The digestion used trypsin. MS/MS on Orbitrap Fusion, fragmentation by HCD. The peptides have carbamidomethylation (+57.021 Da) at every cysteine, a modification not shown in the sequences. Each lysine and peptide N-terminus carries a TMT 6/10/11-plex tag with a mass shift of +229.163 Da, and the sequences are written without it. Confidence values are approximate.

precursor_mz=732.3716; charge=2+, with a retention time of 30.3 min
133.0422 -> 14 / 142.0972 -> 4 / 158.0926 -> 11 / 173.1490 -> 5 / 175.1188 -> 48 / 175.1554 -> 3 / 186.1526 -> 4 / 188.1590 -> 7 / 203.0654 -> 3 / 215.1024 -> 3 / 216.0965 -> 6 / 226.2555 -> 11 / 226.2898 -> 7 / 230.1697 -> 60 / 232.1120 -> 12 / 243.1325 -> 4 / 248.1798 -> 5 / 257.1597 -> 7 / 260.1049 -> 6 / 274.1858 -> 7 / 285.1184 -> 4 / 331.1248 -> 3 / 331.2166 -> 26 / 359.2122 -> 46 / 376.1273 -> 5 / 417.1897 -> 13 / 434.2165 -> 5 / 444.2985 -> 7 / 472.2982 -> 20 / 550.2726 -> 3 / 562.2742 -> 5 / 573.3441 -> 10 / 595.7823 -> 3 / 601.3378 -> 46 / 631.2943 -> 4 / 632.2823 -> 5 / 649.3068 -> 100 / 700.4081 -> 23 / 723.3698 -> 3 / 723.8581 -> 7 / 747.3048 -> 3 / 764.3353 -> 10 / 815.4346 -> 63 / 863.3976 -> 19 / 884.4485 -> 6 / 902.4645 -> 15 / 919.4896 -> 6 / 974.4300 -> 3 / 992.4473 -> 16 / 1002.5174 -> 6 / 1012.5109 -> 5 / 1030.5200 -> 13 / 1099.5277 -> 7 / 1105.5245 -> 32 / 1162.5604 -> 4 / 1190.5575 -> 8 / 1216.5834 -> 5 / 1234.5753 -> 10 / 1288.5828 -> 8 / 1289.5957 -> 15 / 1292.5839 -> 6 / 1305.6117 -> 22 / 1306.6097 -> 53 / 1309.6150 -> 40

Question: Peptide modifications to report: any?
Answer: The answer is no.

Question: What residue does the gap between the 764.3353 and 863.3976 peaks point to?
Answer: Subtraction gives 99.0623, which matches the residue mass of valine (V) (99.0684).

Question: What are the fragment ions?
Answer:
- 133.0422: imm. C(cam)
- 158.0926: y1-NH3
- 175.1188: y1
- 203.0654: internal DS
- 215.1024: internal VD
- 216.0965: internal SQ
- 230.1697: whole tag
- 232.1120: internal CV-CO
- 243.1325: internal LE
- 257.1597: y2-NH3
- 260.1049: internal CV
- 274.1858: y2
- 331.1248: internal DSQ
- 331.2166: a1
- 359.2122: b1
- 376.1273: internal SQC
- 417.1897: y3-NH3
- 434.2165: y3
- 444.2985: a2
- 472.2982: b2
- 562.2742: y4
- 573.3441: a3
- 601.3378: b3
- 631.2943: y5-H2O
- 632.2823: y5-NH3
- 649.3068: y5
- 700.4081: b4
- 723.3698: precursor-H2O 2+
- 723.8581: precursor-NH3 2+
- 747.3048: y6-NH3
- 764.3353: y6
- 815.4346: b5
- 863.3976: y7
- 884.4485: b6-H2O
- 902.4645: b6
- 974.4300: y8-H2O
- 992.4473: y8
- 1012.5109: b7-H2O
- 1030.5200: b7
- 1105.5245: y9
- 1162.5604: a8
- 1190.5575: b8

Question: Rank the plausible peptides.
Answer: ELEVDSQCVR [near certain]

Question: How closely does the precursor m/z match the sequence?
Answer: The calculated m/z equals 732.3717; accordingly, the error equals -0.2 ppm.

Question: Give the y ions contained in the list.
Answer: y1, y2, y3, y4, y5, y6, y7, y8 and y9.

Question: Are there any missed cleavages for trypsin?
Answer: None present.